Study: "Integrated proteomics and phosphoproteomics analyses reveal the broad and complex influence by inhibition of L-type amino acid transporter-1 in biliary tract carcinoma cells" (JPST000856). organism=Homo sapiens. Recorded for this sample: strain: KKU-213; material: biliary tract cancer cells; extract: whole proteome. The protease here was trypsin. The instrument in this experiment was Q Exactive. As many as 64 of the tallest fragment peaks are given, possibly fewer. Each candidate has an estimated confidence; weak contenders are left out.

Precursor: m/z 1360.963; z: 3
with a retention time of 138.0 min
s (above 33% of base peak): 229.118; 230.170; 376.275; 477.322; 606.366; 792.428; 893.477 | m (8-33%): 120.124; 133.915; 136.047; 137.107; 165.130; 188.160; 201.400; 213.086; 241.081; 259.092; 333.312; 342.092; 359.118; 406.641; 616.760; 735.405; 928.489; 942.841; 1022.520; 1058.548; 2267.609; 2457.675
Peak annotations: 376.275 is y1, 477.322 is y2, 606.366 is y3, 735.405 is y4, 792.428 is y5, 893.477 is y6, 1022.520 is y7, 928.489 is b6, 229.118 is internal DI, 241.081 is internal EE-18, 259.092 is internal EE, 359.118 is internal DQD, 230.170 is tag ion
Putative IDs:
1. (ac)-ADIDNK(tmt)EQSELDQDLDDVEEVEEEETGEETK(tmt) [high]
PTMs: acetylation on the N-terminus, a TMT 6/10/11-plex tag on K6 and a TMT 6/10/11-plex tag on K31 | Calculated mass: 4079.8596 Da | Explained intensity: 68% | Bond coverage: 8 of 30 | From protein: Nucleosome assembly protein 1-like 1 (NAP1L1, P55209) | Precursor neutral mass: 4079.867 Da